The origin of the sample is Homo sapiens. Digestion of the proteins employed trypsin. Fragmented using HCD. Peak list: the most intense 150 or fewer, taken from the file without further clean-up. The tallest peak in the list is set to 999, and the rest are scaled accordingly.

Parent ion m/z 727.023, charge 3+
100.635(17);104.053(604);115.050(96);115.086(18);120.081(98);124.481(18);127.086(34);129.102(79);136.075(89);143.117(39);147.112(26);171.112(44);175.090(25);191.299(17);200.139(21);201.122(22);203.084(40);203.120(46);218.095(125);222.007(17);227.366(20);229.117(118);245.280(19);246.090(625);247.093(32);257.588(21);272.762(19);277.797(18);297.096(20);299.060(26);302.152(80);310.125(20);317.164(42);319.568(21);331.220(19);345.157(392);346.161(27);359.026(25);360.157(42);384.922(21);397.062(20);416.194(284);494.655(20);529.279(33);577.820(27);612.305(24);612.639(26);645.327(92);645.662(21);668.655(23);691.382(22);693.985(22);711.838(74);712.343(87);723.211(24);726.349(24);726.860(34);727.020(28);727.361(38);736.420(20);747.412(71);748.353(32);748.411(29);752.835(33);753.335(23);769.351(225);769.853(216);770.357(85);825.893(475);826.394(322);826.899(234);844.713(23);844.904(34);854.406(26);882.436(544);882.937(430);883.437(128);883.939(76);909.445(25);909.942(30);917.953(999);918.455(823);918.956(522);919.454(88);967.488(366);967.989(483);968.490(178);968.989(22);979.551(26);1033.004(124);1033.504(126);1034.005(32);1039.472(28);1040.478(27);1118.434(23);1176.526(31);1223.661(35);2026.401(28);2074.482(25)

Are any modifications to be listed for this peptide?
Yes, it is modified: carbamylation on the N-terminus.

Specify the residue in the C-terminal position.
K = lysine.

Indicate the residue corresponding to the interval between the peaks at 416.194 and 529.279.
Observed 113.085, residue mass 113.084, matched to leucine or isoleucine (L/I).

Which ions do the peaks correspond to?
y(1) = 147.112, y(7) = 748.353, y(9) = 1039.472, y(10) = 1176.526, y(12)²⁺ = 711.838, y(13)²⁺ = 769.351, y(14)²⁺ = 825.893, y(15)²⁺ = 882.436, y(16)²⁺ = 917.953, y(16)³⁺ = 612.305, y(17)²⁺ = 967.488, y(17)³⁺ = 645.327, y(18)²⁺ = 1033.004, b(1) = 115.050, b(2) = 246.090, b(3) = 345.157, b(4) = 416.194, b(5) = 529.279, y(1)-H2O = 129.102, y(16)-NH3²⁺ = 909.445, a(2) = 218.095, a(3) = 317.164, p³⁺ = 727.020, internal VA-CO = 143.117, internal VA = 171.112, internal ID-CO = 201.122, internal ID = 229.117, internal MVA = 302.152, immonium M = 104.053, immonium F = 120.081, immonium Y = 136.075, b(2) 13C = 247.093, b(3) 13C = 346.161, y(16)³⁺ 13C = 612.639, y(17)³⁺ 13C = 645.662, y(12)²⁺ 13C = 712.343, p³⁺ 13C = 727.361, y(13)²⁺ 13C = 769.853, y(13)²⁺ 13C2 = 770.357, y(14)²⁺ 13C = 826.394, y(14)²⁺ 13C2 = 826.899, y(15)²⁺ 13C = 882.937, y(15)²⁺ 13C2 = 883.437, y(15)²⁺ 13C3 = 883.939, y(16)-NH3²⁺ 13C = 909.942, y(16)²⁺ 13C = 918.455, y(16)²⁺ 13C2 = 918.956, y(16)²⁺ 13C3 = 919.454, y(17)²⁺ 13C = 967.989, y(17)²⁺ 13C2 = 968.490, y(17)²⁺ 13C3 = 968.989, y(18)²⁺ 13C = 1033.504, y(18)²⁺ 13C2 = 1034.005, y(9) 13C = 1040.478

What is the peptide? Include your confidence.
  [+43.0058]-AMVALIDVFHQYSGREGDK - 99%